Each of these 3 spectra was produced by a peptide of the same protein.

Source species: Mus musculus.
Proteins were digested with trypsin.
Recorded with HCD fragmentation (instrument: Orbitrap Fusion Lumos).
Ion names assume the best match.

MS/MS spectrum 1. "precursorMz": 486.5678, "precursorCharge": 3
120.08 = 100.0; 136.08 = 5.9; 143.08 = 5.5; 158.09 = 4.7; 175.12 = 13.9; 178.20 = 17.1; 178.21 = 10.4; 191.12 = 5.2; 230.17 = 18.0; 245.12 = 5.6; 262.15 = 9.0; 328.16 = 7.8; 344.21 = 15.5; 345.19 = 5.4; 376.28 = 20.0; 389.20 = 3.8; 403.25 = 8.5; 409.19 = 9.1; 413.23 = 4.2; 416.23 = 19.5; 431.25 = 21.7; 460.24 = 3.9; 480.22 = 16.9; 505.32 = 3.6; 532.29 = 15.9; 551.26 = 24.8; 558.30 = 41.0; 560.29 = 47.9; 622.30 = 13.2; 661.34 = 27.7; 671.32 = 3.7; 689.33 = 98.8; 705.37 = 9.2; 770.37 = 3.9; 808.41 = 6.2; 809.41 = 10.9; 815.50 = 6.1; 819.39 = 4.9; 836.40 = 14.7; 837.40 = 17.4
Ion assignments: 120.08 -> imm. F | 143.08 -> int. AA | 158.09 -> y1-NH3 | 175.12 -> y1 | 230.17 -> tag ion | 245.12 -> y2-NH3 | 262.15 -> y2 | 344.21 -> b1 | 345.19 -> y3-CH4SO | 403.25 -> a2 | 409.19 -> y3 | 413.23 -> b2-H2O | 416.23 -> y4-CH4SO | 431.25 -> b2 | 480.22 -> y4 | 532.29 -> a3 | 551.26 -> y5 | 558.30 -> y6-CH4SO | 560.29 -> b3 | 622.30 -> y6 | 661.34 -> a4 | 671.32 -> b4-H2O | 689.33 -> b4 | 705.37 -> y7-CH4SO | 808.41 -> a5 | 836.40 -> b5
Ranked matches: {"[TMT6plex]-NSEEFAAAM[Oxidation]SR": 0.99}

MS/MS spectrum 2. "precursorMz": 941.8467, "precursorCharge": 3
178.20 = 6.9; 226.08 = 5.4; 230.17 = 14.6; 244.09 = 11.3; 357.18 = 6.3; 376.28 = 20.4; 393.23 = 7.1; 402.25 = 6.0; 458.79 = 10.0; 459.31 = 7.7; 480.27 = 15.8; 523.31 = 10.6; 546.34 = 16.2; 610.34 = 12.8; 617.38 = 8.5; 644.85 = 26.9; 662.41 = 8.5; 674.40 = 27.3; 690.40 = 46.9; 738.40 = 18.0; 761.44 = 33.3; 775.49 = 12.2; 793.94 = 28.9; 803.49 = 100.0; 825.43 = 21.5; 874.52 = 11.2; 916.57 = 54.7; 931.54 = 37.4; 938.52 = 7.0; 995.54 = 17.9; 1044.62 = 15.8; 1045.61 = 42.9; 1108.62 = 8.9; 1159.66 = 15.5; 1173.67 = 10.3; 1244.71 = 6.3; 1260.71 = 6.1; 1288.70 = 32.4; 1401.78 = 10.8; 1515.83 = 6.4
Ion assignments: 226.08 -> int. EN-H2O | 230.17 -> tag ion | 244.09 -> int. EN | 357.18 -> int. LEN | 376.28 -> y1 | 393.23 -> b1 | 459.31 -> y2-CH4SO | 480.27 -> b2 | 523.31 -> y2 | 546.34 -> y3-CH4SO | 610.34 -> y3 | 617.38 -> y4-CH4SO | 662.41 -> a4 | 674.40 -> y5-CH4SO | 690.40 -> b4 | 738.40 -> y5 | 761.44 -> y6-CH4SO | 775.49 -> a5 | 803.49 -> b5 | 825.43 -> y6 | 874.52 -> y7-CH4SO | 916.57 -> b6 | 931.54 -> y8-CH4SO | 938.52 -> y7 | 995.54 -> y8 | 1044.62 -> y9-CH4SO | 1045.61 -> b7 | 1108.62 -> y9 | 1159.66 -> b8 | 1173.67 -> y10-CH4SO | 1244.71 -> y11-CH4SO | 1260.71 -> a9 | 1288.70 -> b9 | 1401.78 -> b10 | 1515.83 -> b11
Ranked matches: {"[TMT6plex]-YSPLLLENELNAELGLSGASM[Oxidation]K[TMT6plex]": 0.99}

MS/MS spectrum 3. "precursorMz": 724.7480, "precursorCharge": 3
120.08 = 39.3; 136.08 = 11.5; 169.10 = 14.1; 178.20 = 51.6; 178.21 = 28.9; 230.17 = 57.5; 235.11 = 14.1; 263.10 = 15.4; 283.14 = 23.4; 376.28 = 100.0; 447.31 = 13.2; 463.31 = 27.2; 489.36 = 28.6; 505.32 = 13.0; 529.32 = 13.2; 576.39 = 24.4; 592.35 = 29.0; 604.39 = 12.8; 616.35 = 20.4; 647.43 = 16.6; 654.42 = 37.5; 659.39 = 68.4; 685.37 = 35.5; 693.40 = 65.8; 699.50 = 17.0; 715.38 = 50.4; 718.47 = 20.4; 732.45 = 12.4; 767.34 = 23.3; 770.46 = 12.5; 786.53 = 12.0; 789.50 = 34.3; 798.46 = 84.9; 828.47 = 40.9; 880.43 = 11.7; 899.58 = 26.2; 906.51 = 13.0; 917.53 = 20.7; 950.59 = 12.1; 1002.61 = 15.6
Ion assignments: 230.17 -> tag ion | 376.28 -> y1 | 489.36 -> y2 | 604.39 -> y3 | 616.35 -> y9++ | 715.38 -> b4 | 732.45 -> y4 | 828.47 -> b5 | 917.53 -> y6
Ranked matches: {"[TMT6plex]-EELNILSNIGQQDIK[TMT6plex]": 0.99}

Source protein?
Apolipoprotein B-100 (Apob, E9Q414).